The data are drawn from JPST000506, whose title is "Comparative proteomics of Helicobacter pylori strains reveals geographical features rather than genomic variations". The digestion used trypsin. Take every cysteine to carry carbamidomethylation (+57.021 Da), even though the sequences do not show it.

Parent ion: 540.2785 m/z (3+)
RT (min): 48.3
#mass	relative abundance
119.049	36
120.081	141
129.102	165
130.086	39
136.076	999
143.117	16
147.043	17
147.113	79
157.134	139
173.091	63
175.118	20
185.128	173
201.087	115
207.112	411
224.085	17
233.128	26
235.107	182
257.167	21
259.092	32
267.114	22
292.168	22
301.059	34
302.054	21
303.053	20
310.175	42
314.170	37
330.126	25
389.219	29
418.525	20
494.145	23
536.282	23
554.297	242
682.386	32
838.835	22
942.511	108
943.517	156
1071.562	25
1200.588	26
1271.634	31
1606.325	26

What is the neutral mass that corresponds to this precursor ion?
First m/z − 1.00728, then × 3: 1617.814 Da.

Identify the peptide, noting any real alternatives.
YALAEEPYKPFYK
Confidence: almost certain

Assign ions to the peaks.
Imm-F 120.081, y1-H2O 129.102, y1-NH3 130.086, Imm-Y 136.076, y1 147.113, int(AL-CO) 157.134, int(AE-CO) 173.091, int(AL) 185.128, int(AE) 201.087, a2 207.112, b2 235.107, int(EE) 259.092, y2-H2O 292.168, y2 310.175, int(LAE) 314.170, int(PYK) 389.219, y8^2+ 536.282, y4 554.297, y5 682.386, y7 942.511, y8 1071.562, y9 1200.588, y10 1271.634

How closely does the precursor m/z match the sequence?
Using the theoretical m/z of 540.2766, one obtains an error of +3.6 ppm.

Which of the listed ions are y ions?
y1, y2, y4, y5, y7, y8, y9 and y10.

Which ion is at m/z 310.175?
The m/z 310.175 peak is y2, meaning the last 2 residues (YK), charge 1+.

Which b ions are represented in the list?
b2.